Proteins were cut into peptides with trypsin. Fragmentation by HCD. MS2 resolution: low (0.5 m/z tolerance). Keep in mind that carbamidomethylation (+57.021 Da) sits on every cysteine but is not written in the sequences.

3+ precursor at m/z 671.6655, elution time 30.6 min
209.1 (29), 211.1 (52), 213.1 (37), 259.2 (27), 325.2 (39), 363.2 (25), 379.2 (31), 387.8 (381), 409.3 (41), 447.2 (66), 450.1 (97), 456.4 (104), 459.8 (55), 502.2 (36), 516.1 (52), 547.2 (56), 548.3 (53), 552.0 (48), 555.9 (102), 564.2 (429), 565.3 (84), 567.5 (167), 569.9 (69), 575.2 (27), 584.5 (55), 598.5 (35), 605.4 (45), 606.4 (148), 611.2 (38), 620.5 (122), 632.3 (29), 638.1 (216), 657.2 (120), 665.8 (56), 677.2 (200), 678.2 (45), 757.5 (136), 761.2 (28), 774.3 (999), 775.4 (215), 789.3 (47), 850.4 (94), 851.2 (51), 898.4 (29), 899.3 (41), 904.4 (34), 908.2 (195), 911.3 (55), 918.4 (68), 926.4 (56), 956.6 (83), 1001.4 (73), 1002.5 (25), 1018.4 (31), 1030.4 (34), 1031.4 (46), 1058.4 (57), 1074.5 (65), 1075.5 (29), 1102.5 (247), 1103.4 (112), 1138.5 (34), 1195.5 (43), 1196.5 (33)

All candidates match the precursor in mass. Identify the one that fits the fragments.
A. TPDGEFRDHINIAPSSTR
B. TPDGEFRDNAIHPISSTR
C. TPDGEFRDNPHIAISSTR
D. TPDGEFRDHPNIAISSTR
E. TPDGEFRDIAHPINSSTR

Best fit: E
Per candidate, the matched b and y ions number 12 for A, 13 for B, 11 for C, 10 for D and 21 for E.

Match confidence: almost certain, 99%
Peak assignments:
363.2: y3
450.1: y4
564.2: y5
677.2: y6
774.3: y7
387.8: y7++
757.5: y13++
850.4: y15++
567.5: y15+++
908.2: y16++
956.6: y17++
638.1: y17+++
918.4: b8
459.8: b8++
1031.4: b9
516.1: b9++
1102.5: b10
620.5: b11++
547.2: y5-NH3
456.4: y8++ or y12+++
565.3: y5 isotope
678.2: y6 isotope
775.4: y7 isotope
1103.4: b10 isotope